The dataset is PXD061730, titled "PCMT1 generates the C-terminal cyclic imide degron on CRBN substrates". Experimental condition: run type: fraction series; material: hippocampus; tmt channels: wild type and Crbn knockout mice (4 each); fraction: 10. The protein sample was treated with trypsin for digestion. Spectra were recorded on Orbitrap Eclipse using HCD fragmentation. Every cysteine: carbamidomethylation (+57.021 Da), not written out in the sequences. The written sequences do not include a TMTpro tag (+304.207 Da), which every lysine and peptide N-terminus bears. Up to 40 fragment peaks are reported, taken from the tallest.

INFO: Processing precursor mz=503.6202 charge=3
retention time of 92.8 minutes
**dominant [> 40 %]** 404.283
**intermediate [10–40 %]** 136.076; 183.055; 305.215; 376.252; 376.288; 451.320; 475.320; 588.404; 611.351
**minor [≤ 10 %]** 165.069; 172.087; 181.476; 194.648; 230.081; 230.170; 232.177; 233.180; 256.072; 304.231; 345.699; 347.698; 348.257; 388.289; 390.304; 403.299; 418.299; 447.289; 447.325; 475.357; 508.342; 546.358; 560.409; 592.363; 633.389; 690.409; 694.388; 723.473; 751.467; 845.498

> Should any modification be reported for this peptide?
Yes, this peptide has oxidation on M5.

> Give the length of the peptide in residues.
The peptide has 7 residues.

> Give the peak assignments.
451.32 [y1+], 611.35 [y2+], 376.25 [b1+], 475.32 [b2+], 588.40 [b3+], 751.47 [b4+], 694.39 [y3-CH4SO+], 348.26 [a1+], 447.33 [a2+], 560.41 [a3+], 723.47 [a4+], 136.08 [immonium Y], 305.22 [tag ion]

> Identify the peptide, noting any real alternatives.
AVLYM[Oxidation]CK
Estimated confidence: 0.99
Next best: none

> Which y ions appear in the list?
y1 and y2.

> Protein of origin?
Prostaglandin-H2 D-isomerase (Ptgds, O09114, Mus musculus), residues 60 to 66.